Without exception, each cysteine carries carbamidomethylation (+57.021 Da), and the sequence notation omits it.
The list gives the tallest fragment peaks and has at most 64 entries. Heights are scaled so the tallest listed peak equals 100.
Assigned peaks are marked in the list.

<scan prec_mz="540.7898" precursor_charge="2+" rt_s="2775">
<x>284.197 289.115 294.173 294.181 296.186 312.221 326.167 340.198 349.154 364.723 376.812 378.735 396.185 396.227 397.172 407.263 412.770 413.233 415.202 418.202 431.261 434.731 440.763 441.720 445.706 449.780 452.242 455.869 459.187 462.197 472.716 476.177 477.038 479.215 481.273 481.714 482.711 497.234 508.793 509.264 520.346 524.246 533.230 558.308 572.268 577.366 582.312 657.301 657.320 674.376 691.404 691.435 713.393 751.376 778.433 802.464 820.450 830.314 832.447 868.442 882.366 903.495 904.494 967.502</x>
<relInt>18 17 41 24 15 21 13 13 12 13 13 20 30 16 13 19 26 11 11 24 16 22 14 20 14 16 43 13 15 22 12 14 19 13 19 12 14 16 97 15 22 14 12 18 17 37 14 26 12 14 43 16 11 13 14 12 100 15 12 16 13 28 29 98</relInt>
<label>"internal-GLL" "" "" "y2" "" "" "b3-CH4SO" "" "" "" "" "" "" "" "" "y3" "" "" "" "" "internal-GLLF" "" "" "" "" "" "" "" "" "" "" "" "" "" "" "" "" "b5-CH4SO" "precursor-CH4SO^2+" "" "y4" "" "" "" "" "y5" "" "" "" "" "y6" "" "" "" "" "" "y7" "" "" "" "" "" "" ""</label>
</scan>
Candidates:
#1 IM[+15.9949]ENGLLFK	99%
Precursor mass error: -3.2 ppm; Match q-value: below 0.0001

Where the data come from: The sample material stems from Bos taurus. The protease used was trypsin. MS used: timsTOF.